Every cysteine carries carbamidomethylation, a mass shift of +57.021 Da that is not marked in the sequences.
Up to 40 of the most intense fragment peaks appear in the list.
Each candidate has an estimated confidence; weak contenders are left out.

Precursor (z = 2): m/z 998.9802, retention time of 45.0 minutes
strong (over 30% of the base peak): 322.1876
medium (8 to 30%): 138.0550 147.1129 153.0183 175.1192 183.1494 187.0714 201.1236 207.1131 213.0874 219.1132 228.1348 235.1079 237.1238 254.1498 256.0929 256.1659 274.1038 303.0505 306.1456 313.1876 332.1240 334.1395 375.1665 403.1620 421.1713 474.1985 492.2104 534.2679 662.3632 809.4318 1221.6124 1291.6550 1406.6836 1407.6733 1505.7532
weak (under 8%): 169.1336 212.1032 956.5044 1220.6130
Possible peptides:
1) ADSFAVDATYFFKPN(deam)FR, probability 0.99
Modified residues: deamidation on N15
Molecular formula: C95H129N21O27
Monoisotopic mass: 1995.9367 Da
Precursor error: +4.6 ppm
Explained intensity: 67%
Backbone bonds with an ion: 13 of 16
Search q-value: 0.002
Residues whose order the peaks leave open: A1-D2, T9-Y10, P14-N15
Assignments:
mz,ion
322.1876,y(2)
235.1079,internal-SF
175.1192,y(1)
534.2679,y(4)
187.0714,b(2)
207.1131,internal-SF-CO
274.1038,b(3)
492.2104,b(5)
256.0929,b(3)-H2O
403.1620,b(4)-H2O
421.1713,b(4)
1406.6836,y(11)
306.1456,internal-SFA
809.4318,y(6)
1221.6124,y(9) isotope
662.3632,y(5)
1505.7532,y(12)
219.1132,internal-FA
213.0874,internal-PN(deam)
1291.6550,y(10)
474.1985,b(5)-H2O
1220.6130,y(9)
956.5044,y(7)

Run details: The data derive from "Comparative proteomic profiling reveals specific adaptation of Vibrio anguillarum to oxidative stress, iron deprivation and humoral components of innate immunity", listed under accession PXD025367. This sample is of Vibrio anguillarum origin. The study examines how the fish pathogen Vibrio anguillarum adapts its proteome to conditions mimicking vibriosis: growth phase, oxidative stress, iron limitation and exposure to salmon serum (complement). Cell pellets and secretomes were profiled by label-free proteomics. Digestion protease: trypsin. Peptides were fragmented with HCD and the spectra were recorded on Q Exactive.